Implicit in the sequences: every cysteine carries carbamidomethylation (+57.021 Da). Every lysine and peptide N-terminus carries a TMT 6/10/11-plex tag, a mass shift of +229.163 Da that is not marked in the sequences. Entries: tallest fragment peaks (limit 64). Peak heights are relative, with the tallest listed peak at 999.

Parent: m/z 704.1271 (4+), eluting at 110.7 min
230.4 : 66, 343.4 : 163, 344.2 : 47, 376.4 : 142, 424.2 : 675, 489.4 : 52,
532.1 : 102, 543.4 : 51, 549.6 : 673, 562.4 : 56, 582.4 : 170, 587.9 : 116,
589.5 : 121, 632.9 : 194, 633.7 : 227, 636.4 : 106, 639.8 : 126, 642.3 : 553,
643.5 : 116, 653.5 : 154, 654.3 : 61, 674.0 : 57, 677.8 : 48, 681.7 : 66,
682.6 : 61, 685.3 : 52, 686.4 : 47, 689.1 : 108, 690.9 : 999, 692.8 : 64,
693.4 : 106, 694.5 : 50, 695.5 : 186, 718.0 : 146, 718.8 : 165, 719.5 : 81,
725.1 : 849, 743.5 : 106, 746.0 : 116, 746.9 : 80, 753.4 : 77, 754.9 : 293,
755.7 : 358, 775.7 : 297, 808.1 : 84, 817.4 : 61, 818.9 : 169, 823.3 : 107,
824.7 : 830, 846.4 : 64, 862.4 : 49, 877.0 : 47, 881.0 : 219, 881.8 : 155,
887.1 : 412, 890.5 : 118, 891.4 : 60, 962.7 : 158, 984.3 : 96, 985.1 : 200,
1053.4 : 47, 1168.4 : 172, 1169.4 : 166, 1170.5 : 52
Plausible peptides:
1) IPSDTFYDHEDTTTDKLK [0.99]
Calculated monoisotopic mass: 2812.4739 Da
Matched intensity: 60%
Bonds covered: 14 of 17
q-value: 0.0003
Organism: Homo sapiens
Precursor neutral mass: 2812.479 Da
Residues the ladder does not order: P2-D4, T14-D15
Matched peaks: 376.4: y1, 489.4: y2, 846.4: y3, 424.2: y3 2+, 532.1: y5 2+, 582.4: y6 2+, 632.9: y7 2+, 754.9: y9 2+, 823.3: y10 2+, 549.6: y10 3+, 881.0: y11 2+, 587.9: y11 3+, 962.7: y12 2+, 824.7: y17 3+, 343.4: b1, 642.3: b4, 743.5: b5, 890.5: b6, 1053.4: b7, 1168.4: b8, 653.5: b9 2+, 718.0: b10 2+, 984.3: b15 2+, 746.0: y9-H2O 2+, 862.4: a6, 690.9: y8 2+ or y13 3+, 775.7: b11 2+ or b16 3+, 643.5: b4 isotope, 891.4: b6 isotope

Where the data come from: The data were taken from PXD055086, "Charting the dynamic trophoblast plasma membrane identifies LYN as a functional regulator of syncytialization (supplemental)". Organism(s): Homo sapiens. Recorded for this sample: extract: streptavidin enrichment of proximity-biotinylated plasma membrane proteins. The proteins underwent trypsin digestion. Fragmentation was carried out by CID, with Orbitrap Fusion Lumos as the instrument. Fragment m/z values are accurate only to about 0.5.